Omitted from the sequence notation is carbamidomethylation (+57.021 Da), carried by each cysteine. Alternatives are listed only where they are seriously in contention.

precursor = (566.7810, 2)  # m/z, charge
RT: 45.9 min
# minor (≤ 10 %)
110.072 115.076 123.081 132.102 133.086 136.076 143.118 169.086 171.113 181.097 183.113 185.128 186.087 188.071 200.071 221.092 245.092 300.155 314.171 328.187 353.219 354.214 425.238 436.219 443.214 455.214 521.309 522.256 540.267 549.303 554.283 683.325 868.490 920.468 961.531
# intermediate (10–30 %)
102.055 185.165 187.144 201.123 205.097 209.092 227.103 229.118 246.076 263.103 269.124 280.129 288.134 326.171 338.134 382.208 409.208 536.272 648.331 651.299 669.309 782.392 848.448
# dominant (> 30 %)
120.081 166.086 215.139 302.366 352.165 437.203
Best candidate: EPEVVDLANF (0.99)
Molecular formula: C51H77N11O18
Precursor mass error: +2.3 ppm
Intensity explained: 45%
Backbone bonds with an ion: 7 of 9
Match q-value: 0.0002
Source protein: UDP-N-acetylglucosamine 1-carboxyvinyltransferase (murA, Q5ZX85)
Species: Legionella pneumophila
Specificity: one end was not made by the enzyme
Fragment ions:
102.06	a1+
120.08	imm F
166.09	y1+
209.09	b2-H2O+
227.10	b2+
263.10	y2-NH3+
280.13	y2+
300.16	internal-DLA
314.17	internal-VVD
326.17	internal-PEV
328.19	internal-EVV
338.13	b3-H2O+
425.24	internal-PEVV
437.20	b4-H2O+
443.21	internal-EVVD
455.21	b4+
536.27	b5-H2O+
540.27	internal-PEVVD
554.28	b5+
651.30	b6-H2O+
669.31	b6+
782.39	b7+

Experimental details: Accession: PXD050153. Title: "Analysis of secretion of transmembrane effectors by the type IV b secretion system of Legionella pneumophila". This one is from Legionella pneumophila. Proteins were cut into peptides with trypsin. For these measurements the instrument was Q Exactive and fragmentation was done by HCD.